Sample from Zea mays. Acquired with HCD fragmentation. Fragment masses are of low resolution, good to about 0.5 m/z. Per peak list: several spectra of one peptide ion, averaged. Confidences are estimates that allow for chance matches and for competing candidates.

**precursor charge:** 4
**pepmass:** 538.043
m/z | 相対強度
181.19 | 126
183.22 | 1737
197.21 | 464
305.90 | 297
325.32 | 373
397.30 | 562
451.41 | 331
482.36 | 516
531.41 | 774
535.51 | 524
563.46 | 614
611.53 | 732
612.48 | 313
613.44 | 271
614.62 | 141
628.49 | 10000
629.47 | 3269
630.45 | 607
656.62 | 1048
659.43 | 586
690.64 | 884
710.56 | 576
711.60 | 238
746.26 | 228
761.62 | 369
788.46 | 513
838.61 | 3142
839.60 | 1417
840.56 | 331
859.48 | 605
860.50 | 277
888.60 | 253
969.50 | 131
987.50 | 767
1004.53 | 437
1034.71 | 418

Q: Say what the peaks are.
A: a_4 397.30, y_4 531.41, y_5-NH3 611.53, y_5-NH3 13C 612.48, y_5 628.49, y_5 13C 629.47, b_12^2 656.62, b_6 659.43, y_13^2 746.26, b_14^2 761.62, b_7 788.46, y_7 838.61, y_7 13C 839.60, b_8 859.48, b_8 13C 860.50, b_9-H2O 969.50, b_9 987.50, y_9 1034.71

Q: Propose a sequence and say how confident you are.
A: GTEHPHEAQKPVPLPIRDK
ID confidence: very strong, 99%

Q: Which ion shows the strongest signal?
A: The ion y_5 accounts for m/z 628.49: the last 5 residues (PIRDK), charge 1+.